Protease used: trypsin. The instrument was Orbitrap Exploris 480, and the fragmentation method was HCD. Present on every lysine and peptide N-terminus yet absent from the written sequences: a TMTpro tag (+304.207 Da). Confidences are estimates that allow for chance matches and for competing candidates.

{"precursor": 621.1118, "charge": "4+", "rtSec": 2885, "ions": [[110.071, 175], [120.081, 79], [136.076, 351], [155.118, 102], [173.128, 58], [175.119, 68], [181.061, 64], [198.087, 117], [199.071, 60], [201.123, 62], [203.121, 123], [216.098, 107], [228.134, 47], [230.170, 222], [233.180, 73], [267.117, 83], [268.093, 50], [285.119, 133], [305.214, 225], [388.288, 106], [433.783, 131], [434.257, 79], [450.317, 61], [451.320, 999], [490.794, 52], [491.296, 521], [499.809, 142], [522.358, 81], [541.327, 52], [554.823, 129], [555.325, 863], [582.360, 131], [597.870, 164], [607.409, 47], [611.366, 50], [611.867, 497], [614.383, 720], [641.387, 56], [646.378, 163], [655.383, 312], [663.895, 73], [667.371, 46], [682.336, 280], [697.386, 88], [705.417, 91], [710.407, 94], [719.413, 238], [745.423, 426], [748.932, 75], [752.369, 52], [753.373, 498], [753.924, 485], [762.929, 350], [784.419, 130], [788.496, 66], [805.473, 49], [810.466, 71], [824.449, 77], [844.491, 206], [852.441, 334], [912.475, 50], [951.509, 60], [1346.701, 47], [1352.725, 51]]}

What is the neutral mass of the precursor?
2480.418 Da, found by subtracting 1.00728 from the m/z and multiplying the difference by 4.

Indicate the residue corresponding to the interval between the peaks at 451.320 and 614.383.
The gap amounts to 163.063; the matching residue is tyrosine (Y) at residue mass 163.063.

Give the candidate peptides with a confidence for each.
1. EKDQLSQSIVMYK - 99%

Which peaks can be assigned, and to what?
136.076 imm(Y); 173.128 internal LS-CO; 198.087 internal SQ-H2O; 201.123 internal LS; 216.098 internal SQ; 305.214 tag ion; 433.783 b2++; 434.257 b1; 451.320 y1; 491.296 b3++; 555.325 b4++; 611.867 b5++; 614.383 y2; 646.378 b6-H2O++; 655.383 b6++; 710.407 b7-H2O++; 719.413 b7++; 745.423 y3; 753.924 b8-H2O++; 762.929 b8++; 810.466 b9-H2O++; 844.491 y4

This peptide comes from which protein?
Structural maintenance of chromosomes flexible hinge domain-containing protein 1 (SMCHD1, A6NHR9), residues 1629 to 1641.

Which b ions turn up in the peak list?
b1, b2, b3, b4, b5, b6, b7 and b8.

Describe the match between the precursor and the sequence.
The calculated m/z equals 621.1105; accordingly, the error equals +2.0 ppm.